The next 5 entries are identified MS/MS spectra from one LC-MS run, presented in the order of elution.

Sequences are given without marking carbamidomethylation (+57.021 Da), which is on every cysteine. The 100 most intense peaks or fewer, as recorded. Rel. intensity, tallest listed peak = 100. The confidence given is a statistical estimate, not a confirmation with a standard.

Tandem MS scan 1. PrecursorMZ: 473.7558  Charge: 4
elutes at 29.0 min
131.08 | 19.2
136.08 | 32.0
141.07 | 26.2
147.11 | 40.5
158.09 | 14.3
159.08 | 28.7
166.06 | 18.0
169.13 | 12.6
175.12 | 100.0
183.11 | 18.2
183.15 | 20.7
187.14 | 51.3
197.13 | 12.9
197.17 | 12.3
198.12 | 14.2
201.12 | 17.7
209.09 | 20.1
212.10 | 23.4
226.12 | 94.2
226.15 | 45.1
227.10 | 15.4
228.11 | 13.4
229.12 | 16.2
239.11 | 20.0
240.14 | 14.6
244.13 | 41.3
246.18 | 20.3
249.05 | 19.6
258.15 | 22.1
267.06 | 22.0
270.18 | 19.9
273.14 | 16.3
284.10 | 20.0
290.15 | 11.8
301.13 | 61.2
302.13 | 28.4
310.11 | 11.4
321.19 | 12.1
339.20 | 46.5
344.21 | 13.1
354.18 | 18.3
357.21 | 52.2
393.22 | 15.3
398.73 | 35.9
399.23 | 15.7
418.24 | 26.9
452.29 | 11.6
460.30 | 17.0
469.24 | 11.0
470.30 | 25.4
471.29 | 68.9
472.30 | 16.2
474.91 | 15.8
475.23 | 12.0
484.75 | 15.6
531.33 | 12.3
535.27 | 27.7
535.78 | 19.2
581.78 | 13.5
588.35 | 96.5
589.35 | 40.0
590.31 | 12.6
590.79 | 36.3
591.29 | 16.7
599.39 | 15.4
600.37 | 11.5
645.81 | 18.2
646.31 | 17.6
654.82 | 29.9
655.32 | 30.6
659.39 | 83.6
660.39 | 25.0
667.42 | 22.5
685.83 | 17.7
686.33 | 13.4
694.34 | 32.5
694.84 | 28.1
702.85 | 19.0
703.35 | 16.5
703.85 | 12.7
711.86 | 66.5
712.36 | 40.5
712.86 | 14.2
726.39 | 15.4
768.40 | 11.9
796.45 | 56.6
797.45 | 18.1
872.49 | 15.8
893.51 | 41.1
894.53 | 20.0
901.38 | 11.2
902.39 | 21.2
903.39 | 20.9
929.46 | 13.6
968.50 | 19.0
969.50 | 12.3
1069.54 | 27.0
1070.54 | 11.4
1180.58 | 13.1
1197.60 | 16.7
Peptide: LDKLPQQTGDHAGIKDR
Certainty: 99%
Matched peaks: y1-NH3+ = 158.09, y1+ = 175.12, a2+ = 201.12, b2+ = 229.12, y2+ = 290.15, int(GDH) = 310.11, y6-H2O++ = 321.19, b3-H2O+ = 339.20, int(PQQ) = 354.18, b3+ = 357.21, y7++ = 398.73, y7++ M+1 = 399.23, y3+ = 418.24, b4-H2O+ = 452.29, b4+ = 470.30, y9++ = 484.75, y4+ = 531.33, y10++ = 535.27, y10++ M+1 = 535.78, y5+ = 588.35, y5+ M+1 = 589.35, y11-NH3++ = 590.79, y11-NH3++ M+1 = 591.29, y12-NH3++ = 654.82, y12-NH3++ M+1 = 655.32, y6+ = 659.39, y6+ M+1 = 660.39, y13-H2O++ = 702.85, y13-H2O++ M+1 = 703.35, y13-H2O++ M+2 = 703.85, y13++ = 711.86, y13++ M+1 = 712.36, y13++ M+2 = 712.86, y14++ = 768.40, y7+ = 796.45, y7+ M+1 = 797.45, y9+ = 968.50, y9+ M+1 = 969.50, y10+ = 1069.54, y11-NH3+ = 1180.58, y11+ = 1197.60

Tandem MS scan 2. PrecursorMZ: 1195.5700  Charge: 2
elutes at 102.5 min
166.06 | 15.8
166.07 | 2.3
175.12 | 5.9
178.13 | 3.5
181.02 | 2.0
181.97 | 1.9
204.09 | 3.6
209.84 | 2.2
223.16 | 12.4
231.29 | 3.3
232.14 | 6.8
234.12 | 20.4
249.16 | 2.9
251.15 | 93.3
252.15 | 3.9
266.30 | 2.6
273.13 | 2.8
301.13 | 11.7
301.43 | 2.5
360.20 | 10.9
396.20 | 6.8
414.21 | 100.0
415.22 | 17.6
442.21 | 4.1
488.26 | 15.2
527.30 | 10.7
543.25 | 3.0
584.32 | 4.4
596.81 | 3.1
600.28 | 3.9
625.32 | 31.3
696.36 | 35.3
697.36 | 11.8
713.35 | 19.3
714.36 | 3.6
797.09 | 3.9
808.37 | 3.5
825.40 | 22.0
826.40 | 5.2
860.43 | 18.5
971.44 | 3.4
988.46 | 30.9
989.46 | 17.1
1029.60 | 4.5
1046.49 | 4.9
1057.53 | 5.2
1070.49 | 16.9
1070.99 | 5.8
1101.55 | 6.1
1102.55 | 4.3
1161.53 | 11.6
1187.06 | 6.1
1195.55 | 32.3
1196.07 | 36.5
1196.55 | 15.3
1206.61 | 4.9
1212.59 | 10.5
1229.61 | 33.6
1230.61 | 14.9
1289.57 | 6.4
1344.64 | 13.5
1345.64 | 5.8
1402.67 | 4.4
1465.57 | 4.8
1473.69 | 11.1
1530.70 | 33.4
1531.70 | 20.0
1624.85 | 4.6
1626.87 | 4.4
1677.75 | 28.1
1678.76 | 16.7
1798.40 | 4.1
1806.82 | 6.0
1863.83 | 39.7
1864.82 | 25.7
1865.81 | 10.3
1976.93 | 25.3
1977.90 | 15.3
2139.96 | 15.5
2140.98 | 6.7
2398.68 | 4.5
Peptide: LHYLGEFGEDQIYEAHQQGR
Certainty: 99%
Matched peaks: y1+ = 175.12, a2+ = 223.16, y2+ = 232.14, b2+ = 251.15, b2+ M+1 = 252.15, int(HY-CO) = 273.13, int(HY) = 301.13, y3+ = 360.20, b3-H2O+ = 396.20, b3+ = 414.21, b3+ M+1 = 415.22, y4+ = 488.26, b4+ = 527.30, b5+ = 584.32, y5+ = 625.32, y6+ = 696.36, y6+ M+1 = 697.36, b6+ = 713.35, y7-NH3+ = 808.37, y7+ = 825.40, y7+ M+1 = 826.40, b7+ = 860.43, y8-NH3+ = 971.44, y8+ = 988.46, y8+ M+1 = 989.46, b9+ = 1046.49, y18++ = 1070.49, y18++ M+1 = 1070.99, y9+ = 1101.55, y9+ M+1 = 1102.55, b10+ = 1161.53, parent-NH3++ = 1187.06, y10-NH3+ = 1212.59, y10+ = 1229.61, y10+ M+1 = 1230.61, b11+ = 1289.57, y11+ = 1344.64, y11+ M+1 = 1345.64, b12+ = 1402.67, y12+ = 1473.69, y13+ = 1530.70, y13+ M+1 = 1531.70, y14+ = 1677.75, y14+ M+1 = 1678.76, y15+ = 1806.82, y16+ = 1863.83, y16+ M+1 = 1864.82, y17+ = 1976.93, y18+ = 2139.96, y18+ M+1 = 2140.98

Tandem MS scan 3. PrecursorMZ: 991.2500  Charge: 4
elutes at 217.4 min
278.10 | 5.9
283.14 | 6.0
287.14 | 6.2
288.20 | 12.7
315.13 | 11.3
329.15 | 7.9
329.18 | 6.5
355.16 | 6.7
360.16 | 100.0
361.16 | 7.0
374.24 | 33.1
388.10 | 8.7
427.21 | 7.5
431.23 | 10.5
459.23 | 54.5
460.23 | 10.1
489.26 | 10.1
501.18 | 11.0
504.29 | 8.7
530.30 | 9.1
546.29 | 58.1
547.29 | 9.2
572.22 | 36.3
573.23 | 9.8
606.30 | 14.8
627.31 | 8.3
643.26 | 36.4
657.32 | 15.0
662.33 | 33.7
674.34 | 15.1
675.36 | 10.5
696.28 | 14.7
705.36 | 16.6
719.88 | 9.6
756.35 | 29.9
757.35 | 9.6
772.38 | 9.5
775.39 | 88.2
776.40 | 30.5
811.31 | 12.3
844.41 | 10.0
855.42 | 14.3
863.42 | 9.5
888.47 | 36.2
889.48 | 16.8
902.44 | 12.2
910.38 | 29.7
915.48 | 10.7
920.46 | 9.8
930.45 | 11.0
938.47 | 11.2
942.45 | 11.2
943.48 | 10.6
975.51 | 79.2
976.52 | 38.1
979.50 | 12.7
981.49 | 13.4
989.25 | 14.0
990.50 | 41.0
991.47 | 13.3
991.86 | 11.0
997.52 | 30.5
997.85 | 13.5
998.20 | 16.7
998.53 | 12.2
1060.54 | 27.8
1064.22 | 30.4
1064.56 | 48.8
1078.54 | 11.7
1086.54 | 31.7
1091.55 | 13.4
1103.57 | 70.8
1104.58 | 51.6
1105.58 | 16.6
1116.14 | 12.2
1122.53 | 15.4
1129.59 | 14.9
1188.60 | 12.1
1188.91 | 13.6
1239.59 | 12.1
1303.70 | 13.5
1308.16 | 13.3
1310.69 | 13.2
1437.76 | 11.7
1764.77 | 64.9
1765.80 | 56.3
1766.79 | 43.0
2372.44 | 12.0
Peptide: DLMVFVTNPDGSPAYRVPVAVQGEDTVQSLTQGDGVAK picked at isotope +1
Certainty: 85%
Could also be: none of these - 15%
Matched peaks: int(TQG) = 287.14, int(GDGV) = 329.15, int(TVQ) = 329.18, b3+ = 360.16, y4+ = 374.24, a4+ = 431.23, b4+ = 459.23, b4+ M+1 = 460.23, y5+ = 489.26, y6+ = 546.29, y6+ M+1 = 547.29, b5+ = 606.30, y7-NH3+ = 657.32, y7+ = 674.34, b6+ = 705.36, y8+ = 775.39, y8+ M+1 = 776.40, y9+ = 888.47, b8-H2O+ = 902.44, b8+ = 920.46, y10+ = 975.51, y10+ M+1 = 976.52, y11-NH3+ = 1086.54, y11+ = 1103.57, y11+ M+1 = 1104.58, y11+ M+2 = 1105.58, y13+ = 1303.70

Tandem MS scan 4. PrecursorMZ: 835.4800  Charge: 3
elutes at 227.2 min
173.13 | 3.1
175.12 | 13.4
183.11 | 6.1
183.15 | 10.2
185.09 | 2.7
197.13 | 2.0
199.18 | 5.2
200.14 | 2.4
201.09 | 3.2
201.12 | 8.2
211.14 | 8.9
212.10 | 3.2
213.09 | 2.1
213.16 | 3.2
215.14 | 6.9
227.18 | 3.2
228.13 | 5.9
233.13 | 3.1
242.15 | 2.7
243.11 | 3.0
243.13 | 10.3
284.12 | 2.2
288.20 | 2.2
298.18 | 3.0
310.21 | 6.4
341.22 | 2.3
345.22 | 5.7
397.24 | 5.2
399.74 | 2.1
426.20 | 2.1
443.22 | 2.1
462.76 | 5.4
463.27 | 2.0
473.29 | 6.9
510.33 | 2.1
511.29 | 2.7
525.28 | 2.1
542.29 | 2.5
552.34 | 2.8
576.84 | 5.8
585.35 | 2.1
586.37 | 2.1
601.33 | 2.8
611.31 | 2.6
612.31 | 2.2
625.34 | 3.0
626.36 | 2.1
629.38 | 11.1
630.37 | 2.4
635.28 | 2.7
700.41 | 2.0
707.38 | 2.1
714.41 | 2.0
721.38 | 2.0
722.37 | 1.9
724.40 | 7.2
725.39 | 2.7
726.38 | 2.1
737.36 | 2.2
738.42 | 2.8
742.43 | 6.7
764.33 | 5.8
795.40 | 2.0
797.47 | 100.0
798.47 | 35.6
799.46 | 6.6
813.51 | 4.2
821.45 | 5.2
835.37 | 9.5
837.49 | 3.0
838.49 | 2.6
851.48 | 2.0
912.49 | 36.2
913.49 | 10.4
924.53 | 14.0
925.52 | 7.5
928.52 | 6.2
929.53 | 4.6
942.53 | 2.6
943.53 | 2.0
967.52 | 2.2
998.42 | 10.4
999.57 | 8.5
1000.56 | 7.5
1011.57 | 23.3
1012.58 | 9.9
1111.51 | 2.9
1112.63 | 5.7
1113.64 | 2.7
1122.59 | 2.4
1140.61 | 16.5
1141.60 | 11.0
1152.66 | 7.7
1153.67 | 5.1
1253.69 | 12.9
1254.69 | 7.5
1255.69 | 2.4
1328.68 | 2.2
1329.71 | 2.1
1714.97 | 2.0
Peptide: VTVNQSLLSPLVLEVDPNIQAVR
Certainty: 99%
Matched peaks: a2+ = 173.13, y1+ = 175.12, b2-H2O+ = 183.11, int(PL-CO) = 183.15, int(SP) = 185.09, int(LL-CO) = 199.18, int(NI-CO) = 200.14, b2+ = 201.12, int(PL) = 211.14, int(PN) = 212.10, int(DP) = 213.09, int(LV) = 213.16, int(LE-CO) = 215.14, int(LL) = 227.18, int(NI) = 228.13, int(IQ) = 242.15, int(NQ) = 243.11, int(LE) = 243.13, int(LSP) = 298.18, int(PLV) = 310.21, y3+ = 345.22, int(SPLV) = 397.24, y4+ = 473.29, b5+ = 542.29, int(PLVLE) = 552.34, y5+ = 586.37, y6+ = 700.41, b7-H2O+ = 724.40, b7-NH3+ = 725.39, b7-NH3+ M+1 = 726.38, y7+ = 797.47, y7+ M+1 = 798.47, y7+ M+2 = 799.46, b8-H2O+ = 837.49, b8-H2O+ M+1 = 838.49, y8+ = 912.49, y8+ M+1 = 913.49, b9-H2O+ = 924.53, b9+ = 942.53, b9+ M+1 = 943.53, y9+ = 1011.57, y10-H2O+ = 1122.59, y10+ = 1140.61, b11+ = 1152.66, b11+ M+1 = 1153.67, y11+ = 1253.69, y11+ M+1 = 1254.69, y11+ M+2 = 1255.69

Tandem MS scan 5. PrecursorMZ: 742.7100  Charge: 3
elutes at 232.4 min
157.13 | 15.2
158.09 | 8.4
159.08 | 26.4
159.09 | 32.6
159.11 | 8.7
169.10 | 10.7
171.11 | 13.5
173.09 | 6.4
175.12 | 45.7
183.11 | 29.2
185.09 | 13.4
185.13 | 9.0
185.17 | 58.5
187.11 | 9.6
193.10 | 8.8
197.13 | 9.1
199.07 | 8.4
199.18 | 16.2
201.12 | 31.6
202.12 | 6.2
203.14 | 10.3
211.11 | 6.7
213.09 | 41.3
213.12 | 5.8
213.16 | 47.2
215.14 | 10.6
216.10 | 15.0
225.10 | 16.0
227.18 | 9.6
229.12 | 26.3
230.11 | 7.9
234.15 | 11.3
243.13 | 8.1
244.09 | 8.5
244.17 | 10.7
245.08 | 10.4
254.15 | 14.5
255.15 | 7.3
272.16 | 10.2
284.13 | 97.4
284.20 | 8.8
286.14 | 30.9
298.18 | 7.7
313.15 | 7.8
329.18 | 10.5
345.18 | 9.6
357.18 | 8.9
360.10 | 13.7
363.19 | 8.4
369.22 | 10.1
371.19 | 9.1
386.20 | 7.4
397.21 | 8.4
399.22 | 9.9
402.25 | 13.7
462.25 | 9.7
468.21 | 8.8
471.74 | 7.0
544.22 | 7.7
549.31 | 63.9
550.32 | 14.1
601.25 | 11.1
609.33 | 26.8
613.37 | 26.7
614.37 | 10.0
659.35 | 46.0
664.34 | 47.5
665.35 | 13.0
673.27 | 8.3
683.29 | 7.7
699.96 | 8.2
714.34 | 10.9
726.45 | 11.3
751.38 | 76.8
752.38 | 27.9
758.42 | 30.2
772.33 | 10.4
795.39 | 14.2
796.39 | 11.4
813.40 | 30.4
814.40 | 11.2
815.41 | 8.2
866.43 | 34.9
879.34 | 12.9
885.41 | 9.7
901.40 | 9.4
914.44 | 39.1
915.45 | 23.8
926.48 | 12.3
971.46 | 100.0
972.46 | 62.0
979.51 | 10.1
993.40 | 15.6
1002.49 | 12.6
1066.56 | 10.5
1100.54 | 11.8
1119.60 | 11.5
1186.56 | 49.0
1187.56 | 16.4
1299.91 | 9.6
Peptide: LVLDEADGLLSQGYSDFINR picked at isotope +1
Certainty: 90%
Matched peaks: y1-NH3+ = 158.09, y1+ = 175.12, a2+ = 185.17, b2+ = 213.16, int(ADG) = 244.09, int(GLL) = 284.20, int(DGL) = 286.14, int(LSQ) = 329.18, int(ADGL) = 357.18, int(LSQG) = 386.20, y3+ = 402.25, y4+ = 549.31, y5+ = 664.34, y6+ = 751.38, y6+ M+1 = 752.38, b8-H2O+ = 795.39, b8-H2O+ M+1 = 796.39, b8+ = 813.40, b8+ M+1 = 814.40, b8+ M+2 = 815.41, y7+ = 914.44, y7+ M+1 = 915.45, b9+ = 926.48, y8+ = 971.46, y8+ M+1 = 972.46, y10+ = 1186.56, y10+ M+1 = 1187.56

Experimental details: The sample derives from Homo sapiens. Experimental condition: material: colon mucosa biopsy (sigmoid); clinical group: ulcerative colitis (non-inflamed tissue); method: nanoLC C18, Q Exactive Plus, positive DDA, label-free. These are HCD spectra.